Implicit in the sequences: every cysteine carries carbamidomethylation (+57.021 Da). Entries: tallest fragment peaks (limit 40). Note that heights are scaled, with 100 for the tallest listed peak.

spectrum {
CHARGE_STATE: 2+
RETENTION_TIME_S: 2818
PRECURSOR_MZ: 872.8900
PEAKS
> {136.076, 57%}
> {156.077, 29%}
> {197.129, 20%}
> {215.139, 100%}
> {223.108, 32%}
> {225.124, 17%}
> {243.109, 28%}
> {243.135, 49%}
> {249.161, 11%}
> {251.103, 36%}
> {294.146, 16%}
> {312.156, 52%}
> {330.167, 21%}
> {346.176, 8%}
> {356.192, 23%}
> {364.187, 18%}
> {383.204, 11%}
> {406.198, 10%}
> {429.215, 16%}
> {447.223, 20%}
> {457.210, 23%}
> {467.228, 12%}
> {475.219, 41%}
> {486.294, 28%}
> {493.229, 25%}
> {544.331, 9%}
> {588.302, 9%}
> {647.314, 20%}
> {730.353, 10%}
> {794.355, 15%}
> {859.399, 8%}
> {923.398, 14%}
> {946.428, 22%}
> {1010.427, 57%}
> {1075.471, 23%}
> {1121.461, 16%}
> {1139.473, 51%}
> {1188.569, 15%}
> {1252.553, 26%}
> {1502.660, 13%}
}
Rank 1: EISYLESEM(ox)YQLSH
Match confidence: very high
Mods: oxidation on M9
Chemical formula: C76H113N17O28S
Mass error: -0.4 ppm
Matched intensity: 83%
From protein: Exocyst complex component 8 (EXOC8, Q8IYI6)
Neutral mass: 1743.765 Da
Peaks accounted for: imm. Y 136.076, y1 156.077, a2 215.139, SY-CO internal 223.108, b2-H2O 225.124, y2 243.109, b2 243.135, SY internal 251.103, b3-H2O 312.156, b3 330.167, ISY-H2O internal 346.176, y3 356.192, ISY internal 364.187, YLE internal 406.198, y4-NH3 467.228, b4-H2O 475.219, b4 493.229, b5-H2O 588.302, y5 647.314, y6-CH4SO 730.353, y6 794.355, y7-CH4SO 859.399, y7 923.398, y8-CH4SO 946.428, y8 1010.427, y9-CH4SO 1075.471, y9-H2O 1121.461, y9 1139.473, y10 1252.553, b12 1502.660

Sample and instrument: Material from Homo sapiens was analysed. MS2 fragmentation method: HCD.